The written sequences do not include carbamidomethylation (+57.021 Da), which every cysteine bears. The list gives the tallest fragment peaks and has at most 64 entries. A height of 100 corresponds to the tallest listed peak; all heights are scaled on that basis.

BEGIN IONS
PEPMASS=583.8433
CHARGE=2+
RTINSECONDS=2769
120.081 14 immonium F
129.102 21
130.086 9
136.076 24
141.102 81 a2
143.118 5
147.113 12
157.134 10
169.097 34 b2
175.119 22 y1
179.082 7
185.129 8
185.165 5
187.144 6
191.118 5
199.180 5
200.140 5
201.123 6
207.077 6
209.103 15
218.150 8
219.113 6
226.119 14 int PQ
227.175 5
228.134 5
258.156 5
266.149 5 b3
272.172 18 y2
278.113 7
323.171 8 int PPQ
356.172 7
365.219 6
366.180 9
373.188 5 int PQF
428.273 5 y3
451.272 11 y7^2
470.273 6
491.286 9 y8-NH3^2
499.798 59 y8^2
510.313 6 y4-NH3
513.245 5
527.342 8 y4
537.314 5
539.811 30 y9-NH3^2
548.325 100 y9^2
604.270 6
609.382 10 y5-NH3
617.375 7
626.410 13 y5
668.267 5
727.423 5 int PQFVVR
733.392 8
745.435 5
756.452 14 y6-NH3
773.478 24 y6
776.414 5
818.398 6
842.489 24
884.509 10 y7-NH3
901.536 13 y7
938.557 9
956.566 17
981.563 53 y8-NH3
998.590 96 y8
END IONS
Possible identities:
1) APPQFVVRPR: 0.99
Modifications: none
Molecular formula: C54H87N17O12
Monoisotopic mass: 1165.6720 Da
Explained intensity: 68%
Bonds covered: 9 of 9
Species: Homo sapiens
Measured neutral mass: 1165.672 Da
Residues the ladder does not order: none

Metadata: Source species: Homo sapiens. Recorded for this sample: clinical group: histologically normal; time: fetal; material: brain; extract: basic reversed-phase peptide fractionation; method: basic reversed-phase fractionation, LTQ Orbitrap Elite; fraction: 12. The enzyme used for digestion was trypsin. Acquired with HCD fragmentation.